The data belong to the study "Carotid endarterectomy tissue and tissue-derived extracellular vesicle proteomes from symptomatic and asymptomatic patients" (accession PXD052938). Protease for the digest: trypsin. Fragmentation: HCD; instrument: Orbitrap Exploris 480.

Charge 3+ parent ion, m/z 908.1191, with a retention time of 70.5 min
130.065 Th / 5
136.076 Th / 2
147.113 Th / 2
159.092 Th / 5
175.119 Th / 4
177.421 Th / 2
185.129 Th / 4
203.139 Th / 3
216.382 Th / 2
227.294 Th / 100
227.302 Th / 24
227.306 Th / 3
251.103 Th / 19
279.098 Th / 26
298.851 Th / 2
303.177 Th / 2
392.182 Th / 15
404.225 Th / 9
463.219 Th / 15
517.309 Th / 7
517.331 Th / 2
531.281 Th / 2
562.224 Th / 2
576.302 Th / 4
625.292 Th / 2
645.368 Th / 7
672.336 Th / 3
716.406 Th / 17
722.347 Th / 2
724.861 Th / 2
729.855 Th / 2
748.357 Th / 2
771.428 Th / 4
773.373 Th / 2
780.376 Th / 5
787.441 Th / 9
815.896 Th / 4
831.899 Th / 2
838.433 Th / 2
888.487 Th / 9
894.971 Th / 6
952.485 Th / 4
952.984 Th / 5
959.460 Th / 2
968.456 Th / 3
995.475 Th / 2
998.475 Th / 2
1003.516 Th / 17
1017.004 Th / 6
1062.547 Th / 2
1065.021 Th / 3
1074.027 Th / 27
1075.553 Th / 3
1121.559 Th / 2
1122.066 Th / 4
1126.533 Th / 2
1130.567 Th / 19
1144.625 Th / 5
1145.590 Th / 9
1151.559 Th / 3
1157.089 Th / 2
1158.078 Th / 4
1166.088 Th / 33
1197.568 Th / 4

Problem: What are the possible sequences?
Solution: DYIALNEDLRSWTAADTAAQITQR (prob. 0.99)

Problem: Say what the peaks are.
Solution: 136.08 -> Y immonium, 159.09 -> W immonium, 175.12 -> y1, 185.13 -> int IA, 251.10 -> a2, 279.10 -> b2, 303.18 -> y2, 392.18 -> b3, 404.23 -> y3, 463.22 -> b4, 517.31 -> y4, 576.30 -> b5, 645.37 -> y5, 672.34 -> b6-H2O, 716.41 -> y6, 729.86 -> b12-H2O²⁺, 780.38 -> b13-H2O²⁺, 787.44 -> y7, 815.90 -> b14-H2O²⁺, 838.43 -> y15²⁺, 888.49 -> y8, 894.97 -> y16²⁺, 952.49 -> y17²⁺, 952.98 -> y17²⁺ M+1, 959.46 -> b17-H2O²⁺, 968.46 -> b17²⁺, 1003.52 -> y9, 1017.00 -> y18²⁺, 1065.02 -> y19-H2O²⁺, 1074.03 -> y19²⁺, 1121.56 -> y20-H2O²⁺, 1122.07 -> y20-H2O²⁺ M+1, 1130.57 -> y20²⁺, 1145.59 -> y11, 1151.56 -> b21-NH3²⁺, 1157.09 -> y21-H2O²⁺, 1166.09 -> y21²⁺

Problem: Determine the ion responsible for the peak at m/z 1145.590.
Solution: Peak at m/z 1145.590, assigned y11: the last 11 residues (AADTAAQITQR), charge 1+.

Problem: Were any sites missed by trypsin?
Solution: 1 missed: after R10.